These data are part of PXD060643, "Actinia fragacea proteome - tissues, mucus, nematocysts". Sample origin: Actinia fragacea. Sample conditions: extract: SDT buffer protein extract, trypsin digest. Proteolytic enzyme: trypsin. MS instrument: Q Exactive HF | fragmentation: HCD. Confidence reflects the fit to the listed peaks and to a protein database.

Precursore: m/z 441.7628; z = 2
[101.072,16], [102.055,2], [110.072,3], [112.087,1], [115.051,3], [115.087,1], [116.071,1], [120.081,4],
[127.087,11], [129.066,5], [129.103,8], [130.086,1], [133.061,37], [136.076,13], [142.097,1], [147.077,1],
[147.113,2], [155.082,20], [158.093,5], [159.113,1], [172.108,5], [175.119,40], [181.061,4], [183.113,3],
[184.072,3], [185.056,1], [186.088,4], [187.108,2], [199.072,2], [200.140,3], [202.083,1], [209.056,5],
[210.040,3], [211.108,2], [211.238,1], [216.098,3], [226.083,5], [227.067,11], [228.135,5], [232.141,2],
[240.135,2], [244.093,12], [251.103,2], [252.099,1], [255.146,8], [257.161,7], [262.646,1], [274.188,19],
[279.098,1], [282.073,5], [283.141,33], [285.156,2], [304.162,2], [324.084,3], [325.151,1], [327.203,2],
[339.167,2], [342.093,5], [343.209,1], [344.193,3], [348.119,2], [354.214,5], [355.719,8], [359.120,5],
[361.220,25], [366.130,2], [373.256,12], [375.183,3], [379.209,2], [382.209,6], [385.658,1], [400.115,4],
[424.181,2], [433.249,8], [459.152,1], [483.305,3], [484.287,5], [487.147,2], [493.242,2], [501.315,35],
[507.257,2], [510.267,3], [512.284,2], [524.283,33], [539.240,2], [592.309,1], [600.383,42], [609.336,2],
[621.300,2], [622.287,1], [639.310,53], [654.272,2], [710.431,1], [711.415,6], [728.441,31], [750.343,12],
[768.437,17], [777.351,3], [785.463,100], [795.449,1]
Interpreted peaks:
  101.072 Imm-Q
  112.087 Imm-R-NH3
  127.087 a2
  155.082 b2
  158.093 y1-NH3
  175.119 y1
  186.088 internal GQ
  200.140 internal QV-CO
  228.135 internal QV
  255.146 a3
  257.161 y2-NH3
  274.188 y2
  283.141 b3
  285.156 internal GQV
  327.203 internal VQV
  354.214 a4
  373.256 y3
  382.209 b4
  433.249 prec-NH3(2+)
  483.305 y4-H2O
  484.287 y4-NH3
  493.242 b5-NH3
  501.315 y4
  510.267 b5
  592.309 b6-NH3
  600.383 y5
  609.336 b6
  711.415 y6-NH3
  728.441 y6
  768.437 y7-NH3
  785.463 y7
Proposed peptide: PGQVQVVR
Posterior probability: 0.99
Alternative assignments: none close
Calculated monoisotopic mass: 881.5083 Da
Mass error: +3.1 ppm
Intensity explained: 56%
Bond coverage: 7 of 7
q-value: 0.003
Protein match: Osteoclast-stimulating factor 1 (LOC116295876, A0A6P8I444)
Protein positions: 16-23